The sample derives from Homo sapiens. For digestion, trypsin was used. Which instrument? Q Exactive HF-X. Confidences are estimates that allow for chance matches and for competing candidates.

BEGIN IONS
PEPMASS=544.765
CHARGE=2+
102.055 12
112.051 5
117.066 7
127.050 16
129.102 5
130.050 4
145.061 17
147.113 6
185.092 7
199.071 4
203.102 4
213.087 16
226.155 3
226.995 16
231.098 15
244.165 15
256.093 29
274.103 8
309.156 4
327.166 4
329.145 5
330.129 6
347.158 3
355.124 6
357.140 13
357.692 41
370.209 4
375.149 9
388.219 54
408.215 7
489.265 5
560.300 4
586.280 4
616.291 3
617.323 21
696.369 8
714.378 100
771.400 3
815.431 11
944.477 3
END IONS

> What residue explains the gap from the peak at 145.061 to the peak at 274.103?
The match is glutamate (E): gap 129.042, residue mass 129.043.

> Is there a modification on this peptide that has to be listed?
No reportable modification.

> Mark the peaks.
147.113 [y1] | 388.219 [y4] | 489.265 [y5] | 560.300 [y6] | 617.323 [y7] | 714.378 [y8] | 357.692 [y8++] | 815.431 [y9] | 408.215 [y9++] | 944.477 [y10] | 145.061 [b2] | 274.103 [b3] | 375.149 [b4] | 129.102 [y1-H2O] | 370.209 [y4-H2O] | 696.369 [y8-H2O] | 127.050 [b2-H2O] | 256.093 [b3-H2O] | 357.140 [b4-H2O] | 117.066 [a2] | 347.158 [a4] | 203.102 [int ET-CO] | 213.087 [int ET-H2O] | 231.098 [int ET] | 327.166 [int TPGA] | 102.055 [E immonium]

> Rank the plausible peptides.
1) GSETPGATPGSK [99%]